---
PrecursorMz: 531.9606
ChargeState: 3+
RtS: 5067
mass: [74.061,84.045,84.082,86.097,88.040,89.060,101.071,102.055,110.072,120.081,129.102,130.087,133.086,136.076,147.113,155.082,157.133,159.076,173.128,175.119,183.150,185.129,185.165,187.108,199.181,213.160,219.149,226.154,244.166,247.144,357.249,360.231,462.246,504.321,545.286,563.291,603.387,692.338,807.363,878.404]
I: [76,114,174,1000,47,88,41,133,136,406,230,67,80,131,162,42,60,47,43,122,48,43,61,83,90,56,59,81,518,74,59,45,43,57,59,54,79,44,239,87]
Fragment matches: 74.061 y1(2+) | 84.045 imm. E-18 | 84.082 imm. K-17 | 86.097 imm. L/I | 88.040 imm. D | 102.055 imm. E | 120.081 imm. F | 129.102 y1-18 | 130.087 y1-17 | 147.113 y1 | 157.133 int AI-28 | 185.129 int AI | 185.165 int IV-28 | 213.160 int IV | 219.149 int VF-28 | 226.154 y2-18 | 244.166 y2 | 247.144 int VF | 357.249 y3 | 360.231 int IVF | 462.246 b4 | 504.321 y4 | 545.286 b5-18 | 563.291 b5 | 603.387 y5 | 692.338 b6 | 807.363 b7 | 878.404 b8
Assignment: TRGFTEDAIVFLPK
Confidence in the match: firm
PTMs: none | Molecular formula: C74H116N18O21 | Calculated monoisotopic mass: 1592.8562 Da | Bonds covered: 10 of 13 | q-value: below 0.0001 | Precursor neutral mass: 1592.860 Da | Order taken from the database: T1-F4

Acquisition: The sample is from Felis catus. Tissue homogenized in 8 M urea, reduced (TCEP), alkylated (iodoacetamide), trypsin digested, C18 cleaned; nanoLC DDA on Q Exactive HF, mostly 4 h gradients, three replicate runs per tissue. Recorded for this sample: material: brain tissue; health: healthy. Proteins were cut into peptides with trypsin. Mass spectrometer Q Exactive HF, fragmentation HCD.